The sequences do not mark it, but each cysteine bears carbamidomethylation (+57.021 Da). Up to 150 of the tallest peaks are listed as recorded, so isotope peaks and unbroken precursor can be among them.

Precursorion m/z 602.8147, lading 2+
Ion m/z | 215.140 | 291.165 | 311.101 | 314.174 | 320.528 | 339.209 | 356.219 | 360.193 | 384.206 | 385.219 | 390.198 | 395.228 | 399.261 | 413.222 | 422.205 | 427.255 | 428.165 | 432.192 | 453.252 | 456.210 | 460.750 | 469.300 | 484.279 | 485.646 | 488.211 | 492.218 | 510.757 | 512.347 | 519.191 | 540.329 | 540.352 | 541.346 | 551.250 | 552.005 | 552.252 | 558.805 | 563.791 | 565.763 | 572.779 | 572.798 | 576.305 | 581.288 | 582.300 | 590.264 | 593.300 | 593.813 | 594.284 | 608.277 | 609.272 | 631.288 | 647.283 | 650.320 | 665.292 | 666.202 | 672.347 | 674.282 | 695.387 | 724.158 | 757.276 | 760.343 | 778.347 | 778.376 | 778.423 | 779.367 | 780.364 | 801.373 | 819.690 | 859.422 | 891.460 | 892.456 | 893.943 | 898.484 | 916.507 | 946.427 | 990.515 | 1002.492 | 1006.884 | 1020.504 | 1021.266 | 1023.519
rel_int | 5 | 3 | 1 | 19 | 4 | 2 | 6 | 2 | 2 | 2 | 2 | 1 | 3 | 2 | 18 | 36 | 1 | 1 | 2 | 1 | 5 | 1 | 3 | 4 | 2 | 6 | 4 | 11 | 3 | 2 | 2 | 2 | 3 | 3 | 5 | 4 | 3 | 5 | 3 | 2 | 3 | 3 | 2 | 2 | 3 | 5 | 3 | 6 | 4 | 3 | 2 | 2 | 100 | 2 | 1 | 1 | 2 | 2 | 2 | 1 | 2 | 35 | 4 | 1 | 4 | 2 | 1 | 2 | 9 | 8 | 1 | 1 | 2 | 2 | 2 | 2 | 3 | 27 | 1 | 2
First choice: AIELLGGEMGSK, probability 0.99
Monoisotopic mass: 1203.6169 Da | Matched intensity: 65% | Bonds covered: 8 of 11 | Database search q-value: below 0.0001 | Protein match: Fumarate hydratase class II (fumC, Q579Q3) | Residues: 114-125 | Protein's organism: Brucella abortus
Fragment assignments: y3+ at 291.165, b3+ at 314.174, internal-IEL at 356.219, a4+ at 399.261, y4+ at 422.205, b4+ at 427.255, internal-IELL at 469.300, y10++ at 510.757, y5+ at 551.250, y6-H2O+ at 590.264, p-H2O++ at 593.813, y6+ at 608.277, y7-H2O+ at 647.283, y7+ at 665.292, y8+ at 778.376, y9+ at 891.460, y9+ isotope at 892.456, y10-H2O+ at 1002.492, y10+ at 1020.504

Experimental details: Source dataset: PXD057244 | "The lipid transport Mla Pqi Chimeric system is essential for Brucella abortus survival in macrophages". Sample organism: Brucella abortus. Peptides were produced with trypsin as the protease. Acquisition instrument: timsTOF Pro.